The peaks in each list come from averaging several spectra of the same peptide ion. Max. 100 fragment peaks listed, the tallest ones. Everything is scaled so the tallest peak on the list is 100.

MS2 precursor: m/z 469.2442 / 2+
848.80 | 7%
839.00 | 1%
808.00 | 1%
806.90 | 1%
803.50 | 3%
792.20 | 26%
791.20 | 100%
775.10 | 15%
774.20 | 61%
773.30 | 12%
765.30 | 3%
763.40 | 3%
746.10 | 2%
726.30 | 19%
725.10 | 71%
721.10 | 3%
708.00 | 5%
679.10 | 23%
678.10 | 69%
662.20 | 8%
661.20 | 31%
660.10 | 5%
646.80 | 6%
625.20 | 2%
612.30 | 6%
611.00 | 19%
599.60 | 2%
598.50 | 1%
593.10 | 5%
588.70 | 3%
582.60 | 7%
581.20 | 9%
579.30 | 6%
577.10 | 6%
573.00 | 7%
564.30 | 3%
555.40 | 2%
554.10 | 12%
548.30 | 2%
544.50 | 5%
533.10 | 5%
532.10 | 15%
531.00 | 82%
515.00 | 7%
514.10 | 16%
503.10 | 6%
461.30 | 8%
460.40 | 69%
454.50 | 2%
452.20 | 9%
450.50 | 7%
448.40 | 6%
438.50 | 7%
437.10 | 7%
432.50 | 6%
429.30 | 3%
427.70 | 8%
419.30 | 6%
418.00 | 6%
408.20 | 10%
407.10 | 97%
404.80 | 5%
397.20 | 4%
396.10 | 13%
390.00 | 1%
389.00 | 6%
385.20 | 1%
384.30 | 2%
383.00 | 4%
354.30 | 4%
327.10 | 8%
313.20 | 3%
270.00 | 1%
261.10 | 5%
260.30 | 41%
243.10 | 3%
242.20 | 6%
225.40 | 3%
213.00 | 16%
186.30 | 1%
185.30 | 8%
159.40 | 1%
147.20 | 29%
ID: VINGFM(ox)IQ (firm)
Modifications: oxidation on M6
Explained intensity: 68%
Backbone bonds with an ion: 6 of 7
Source protein: Peptidyl-prolyl cis-trans isomerase B (ppiB, P23869)
Location: 44-51
Ions assigned: 147.20 = y1; 213.00 = b2; 327.10 = b3; 389.00 = y3-H2O; 407.10 = y3; 408.20 = y3 M+1; 460.40 = precursor-H2O²⁺; 514.10 = b5-NH3; 515.00 = b5-NH3 M+1; 531.00 = b5; 532.10 = b5 M+1; 554.10 = y4; 611.00 = y5; 660.10 = b6-H2O; 678.10 = b6; 679.10 = b6 M+1; 725.10 = y6; 773.30 = b7-H2O; 774.20 = b7-NH3; 775.10 = b7-NH3 M+1; 791.20 = b7; 792.20 = b7 M+1

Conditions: Species of origin: Escherichia coli. Ion dissociation was performed by CID. Fragment tolerance: 0.5 m/z.